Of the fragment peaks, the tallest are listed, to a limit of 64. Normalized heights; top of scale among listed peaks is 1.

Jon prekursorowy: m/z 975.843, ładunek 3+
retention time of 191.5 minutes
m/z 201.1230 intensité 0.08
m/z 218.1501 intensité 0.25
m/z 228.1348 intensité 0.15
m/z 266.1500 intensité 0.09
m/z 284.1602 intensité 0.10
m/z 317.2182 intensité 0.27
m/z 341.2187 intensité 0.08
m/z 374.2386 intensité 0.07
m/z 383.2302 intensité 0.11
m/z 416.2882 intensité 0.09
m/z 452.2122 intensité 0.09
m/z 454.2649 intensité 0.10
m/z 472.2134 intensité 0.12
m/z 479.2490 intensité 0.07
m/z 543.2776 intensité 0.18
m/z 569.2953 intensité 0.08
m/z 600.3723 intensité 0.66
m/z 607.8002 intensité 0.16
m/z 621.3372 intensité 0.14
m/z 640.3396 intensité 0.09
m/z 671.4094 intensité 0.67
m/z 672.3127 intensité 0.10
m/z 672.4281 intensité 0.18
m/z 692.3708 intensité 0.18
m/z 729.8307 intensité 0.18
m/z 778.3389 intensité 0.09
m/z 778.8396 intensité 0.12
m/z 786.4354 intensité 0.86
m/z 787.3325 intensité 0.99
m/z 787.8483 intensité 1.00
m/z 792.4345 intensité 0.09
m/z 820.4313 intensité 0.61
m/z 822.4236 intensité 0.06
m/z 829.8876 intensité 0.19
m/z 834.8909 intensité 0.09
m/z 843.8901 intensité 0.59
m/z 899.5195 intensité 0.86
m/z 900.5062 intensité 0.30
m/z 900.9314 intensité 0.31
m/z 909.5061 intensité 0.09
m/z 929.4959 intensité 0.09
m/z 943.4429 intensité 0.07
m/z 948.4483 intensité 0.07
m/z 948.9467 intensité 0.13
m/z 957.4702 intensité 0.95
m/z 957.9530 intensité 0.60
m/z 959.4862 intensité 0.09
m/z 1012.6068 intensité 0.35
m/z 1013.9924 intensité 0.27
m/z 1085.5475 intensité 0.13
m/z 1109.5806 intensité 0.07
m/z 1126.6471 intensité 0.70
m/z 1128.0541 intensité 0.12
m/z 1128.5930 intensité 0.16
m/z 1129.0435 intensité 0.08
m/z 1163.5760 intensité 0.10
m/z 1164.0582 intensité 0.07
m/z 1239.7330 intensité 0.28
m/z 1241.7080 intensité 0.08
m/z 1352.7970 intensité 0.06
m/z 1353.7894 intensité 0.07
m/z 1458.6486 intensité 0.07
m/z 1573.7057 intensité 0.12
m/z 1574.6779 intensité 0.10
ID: SRLTYAQHQEEDDLLNLIDAPSVVAK
Est. probability: 0.99
Lower-ranked matches: none close
Share of listed intensity explained: 61%; Source protein: Rhophilin-2 (RHPN2, Q8IUC4); Protein positions: 450-475; Organism: Homo sapiens; Observed mass: 2924.507 Da; Residues whose order the peaks leave open: S1-Y5, P21-S22, A25-K26
Peak labels:
m/z 201.1230 intensité 0.08 "y(2)-NH3"
m/z 218.1501 intensité 0.25 "y(2)"
m/z 228.1348 intensité 0.15 "LN internal"
m/z 266.1500 intensité 0.09 "PSV-H2O internal"
m/z 284.1602 intensité 0.10 "PSV internal"
m/z 317.2182 intensité 0.27 "y(3)"
m/z 341.2187 intensité 0.08 "LLN internal"
m/z 374.2386 intensité 0.07 "none"
m/z 383.2302 intensité 0.11 "PSVV internal"
m/z 416.2882 intensité 0.09 "y(4)"
m/z 452.2122 intensité 0.09 "none"
m/z 454.2649 intensité 0.10 "PSVVA internal"
m/z 472.2134 intensité 0.12 "none"
m/z 479.2490 intensité 0.07 "b(8)^2"
m/z 543.2776 intensité 0.18 "b(9)^2"
m/z 569.2953 intensité 0.08 "none"
m/z 600.3723 intensité 0.66 "y(6)"
m/z 607.8002 intensité 0.16 "b(10)^2"
m/z 621.3372 intensité 0.14 "b(5)"
m/z 640.3396 intensité 0.09 "none"
m/z 671.4094 intensité 0.67 "y(7)"
m/z 672.3127 intensité 0.10 "b(11)^2"
m/z 672.4281 intensité 0.18 "none"
m/z 692.3708 intensité 0.18 "b(6)"
m/z 729.8307 intensité 0.18 "b(12)^2"
m/z 778.3389 intensité 0.09 "b(13)-H2O^2"
m/z 778.8396 intensité 0.12 "b(13)-NH3^2"
m/z 786.4354 intensité 0.86 "y(8)"
m/z 787.3325 intensité 0.99 "none"
m/z 787.8483 intensité 1.00 "none"
m/z 792.4345 intensité 0.09 "a(7)"
m/z 820.4313 intensité 0.61 "b(7)"
m/z 822.4236 intensité 0.06 "none"
m/z 829.8876 intensité 0.19 "none"
m/z 834.8909 intensité 0.09 "b(14)-H2O^2"
m/z 843.8901 intensité 0.59 "b(14)^2"
m/z 899.5195 intensité 0.86 "y(9)"
m/z 900.5062 intensité 0.30 "none"
m/z 900.9314 intensité 0.31 "none"
m/z 909.5061 intensité 0.09 "none"
m/z 929.4959 intensité 0.09 "none"
m/z 943.4429 intensité 0.07 "none"
m/z 948.4483 intensité 0.07 "b(16)-H2O^2"
m/z 948.9467 intensité 0.13 "b(16)-NH3^2"
m/z 957.4702 intensité 0.95 "none"
m/z 957.9530 intensité 0.60 "none"
m/z 959.4862 intensité 0.09 "none"
m/z 1012.6068 intensité 0.35 "y(10)"
m/z 1013.9924 intensité 0.27 "b(17)^2"
m/z 1085.5475 intensité 0.13 "b(9)"
m/z 1109.5806 intensité 0.07 "none"
m/z 1126.6471 intensité 0.70 "y(11)"
m/z 1128.0541 intensité 0.12 "b(19)^2"
m/z 1128.5930 intensité 0.16 "none"
m/z 1129.0435 intensité 0.08 "none"
m/z 1163.5760 intensité 0.10 "b(20)^2"
m/z 1164.0582 intensité 0.07 "none"
m/z 1239.7330 intensité 0.28 "y(12)"
m/z 1241.7080 intensité 0.08 "none"
m/z 1352.7970 intensité 0.06 "none"
m/z 1353.7894 intensité 0.07 "none"
m/z 1458.6486 intensité 0.07 "b(12)"
m/z 1573.7057 intensité 0.12 "b(13)"
m/z 1574.6779 intensité 0.10 "none"

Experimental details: The origin of the sample is Homo sapiens. Recorded for this sample: material: cell line; strain: JHOS4. Protease for the digest: trypsin. Peptide fragmentation: HCD.